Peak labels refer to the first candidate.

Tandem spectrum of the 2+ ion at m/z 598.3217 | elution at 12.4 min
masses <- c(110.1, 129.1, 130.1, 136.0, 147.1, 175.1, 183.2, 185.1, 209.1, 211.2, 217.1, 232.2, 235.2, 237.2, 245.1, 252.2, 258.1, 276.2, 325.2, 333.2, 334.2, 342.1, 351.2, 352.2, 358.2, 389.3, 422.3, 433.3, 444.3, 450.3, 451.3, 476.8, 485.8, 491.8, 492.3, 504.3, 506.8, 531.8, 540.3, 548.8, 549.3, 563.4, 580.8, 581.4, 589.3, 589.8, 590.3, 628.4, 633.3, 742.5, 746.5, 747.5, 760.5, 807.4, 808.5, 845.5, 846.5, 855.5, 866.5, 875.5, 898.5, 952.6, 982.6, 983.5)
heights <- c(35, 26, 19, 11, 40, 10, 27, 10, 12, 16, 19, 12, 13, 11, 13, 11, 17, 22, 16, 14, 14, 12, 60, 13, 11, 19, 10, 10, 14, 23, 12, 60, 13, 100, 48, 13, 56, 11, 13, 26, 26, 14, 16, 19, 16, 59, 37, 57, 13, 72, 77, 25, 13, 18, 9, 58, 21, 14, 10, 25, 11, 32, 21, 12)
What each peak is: 147.1 y1, 276.2 y2, 389.3 y3, 504.3 y4, 633.3 y5, 746.5 y6, 845.5 y7, 982.6 y8, 491.8 y8^2, 548.8 y9^2, 351.2 b3, 450.3 b4, 563.4 b5, 807.4 b7, 129.1 y1-H2O, 258.1 y2-H2O, 333.2 b3-H2O, 433.3 b4-NH3, 422.3 a4, 589.8 prec-H2O^2, 110.1 immonium H, 352.2 b3 isotope, 747.5 y6 isotope, 808.5 b7 isotope, 846.5 y7 isotope, 983.5 y8 isotope
Best match: VNHVIEDIEK
Probability: 0.99
Other contenders: none
Modifications: none | Chemical formula: C52H86N14O18 | Error: +3.7 ppm | Backbone bonds with an ion: 9 of 9 | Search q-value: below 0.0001 | From protein: 1,4-dihydroxy-6-naphtoate synthase (mqnD, A9A4F3) | Protein's organism: Nitrosopumilus maritimus | Residues the ladder does not order: none

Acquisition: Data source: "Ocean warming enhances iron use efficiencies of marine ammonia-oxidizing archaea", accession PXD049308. The specimen is from Nitrosopumilus maritimus SCM1. Sample details: strain: SCM1; material: whole cells; medium: trace metal clean medium with 1 mM ammonia. Digestion of the proteins employed trypsin. Analysis was carried out on Orbitrap Fusion. Fragment masses are of low resolution, good to about 0.5 m/z.